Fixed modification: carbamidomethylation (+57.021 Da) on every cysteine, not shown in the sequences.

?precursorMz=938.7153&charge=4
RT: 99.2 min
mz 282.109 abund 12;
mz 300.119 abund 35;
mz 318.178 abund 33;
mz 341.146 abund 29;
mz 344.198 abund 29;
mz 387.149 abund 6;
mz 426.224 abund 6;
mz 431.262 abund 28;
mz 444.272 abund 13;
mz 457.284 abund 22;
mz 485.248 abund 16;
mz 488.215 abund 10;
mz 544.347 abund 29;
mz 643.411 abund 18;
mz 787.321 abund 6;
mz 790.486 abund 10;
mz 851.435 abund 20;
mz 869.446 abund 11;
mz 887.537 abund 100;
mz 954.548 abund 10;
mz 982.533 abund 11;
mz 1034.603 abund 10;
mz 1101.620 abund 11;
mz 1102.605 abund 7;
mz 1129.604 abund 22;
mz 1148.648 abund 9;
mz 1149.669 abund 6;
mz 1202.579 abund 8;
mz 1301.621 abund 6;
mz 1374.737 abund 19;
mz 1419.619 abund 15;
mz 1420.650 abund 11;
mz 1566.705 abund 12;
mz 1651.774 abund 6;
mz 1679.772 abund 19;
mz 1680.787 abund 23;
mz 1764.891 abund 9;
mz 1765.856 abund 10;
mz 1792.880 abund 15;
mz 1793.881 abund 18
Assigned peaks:
887.54: y8
300.12: int. PSD
318.18: y3
344.20: int. PFV
544.35: y5
341.15: int. PEN
431.26: y4
1680.79: b13 isotope
457.28: int. PFVL
1374.74: y12
1679.77: b13
1793.88: b14 isotope
643.41: y6
1419.62: b11
1792.88: b14
444.27: y8^2+
1566.71: b12
282.11: int. PSD-H2O
790.49: y7
488.22: int. PENF
1034.60: y9
1148.65: y10
387.15: int. SPSD
Match: SFENLNNWREEFLIQASPSDPENFPFVLIGNK, fairly high, 90%
Molecular formula: C172H251N43O52
Calculated monoisotopic mass: 3750.8318 Da
Error: +0.1 ppm
Explained intensity: 75%
Source protein: Ras-related protein RABG3f (RABG3F, Q9LS94)
Protein positions: 95-126

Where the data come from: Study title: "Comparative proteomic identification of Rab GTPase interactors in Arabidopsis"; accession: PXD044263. Species of origin: Arabidopsis thaliana. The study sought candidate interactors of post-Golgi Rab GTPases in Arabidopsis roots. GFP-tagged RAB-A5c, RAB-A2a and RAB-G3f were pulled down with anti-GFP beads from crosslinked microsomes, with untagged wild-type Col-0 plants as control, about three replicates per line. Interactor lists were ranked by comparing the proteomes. Sample conditions: strain: Col-0; material: roots; treatment: naphthyl acetic acid; dose: 5 µM; time: 3 days after treatment (17 days growth); medium: 0.3x Murashige and Skoog, 1% sucrose, liquid; extract: anti-GFP co-immunoprecipitation of crosslinked microsomes. Enzymatic digestion was performed using trypsin. MS/MS acquired on Q Exactive.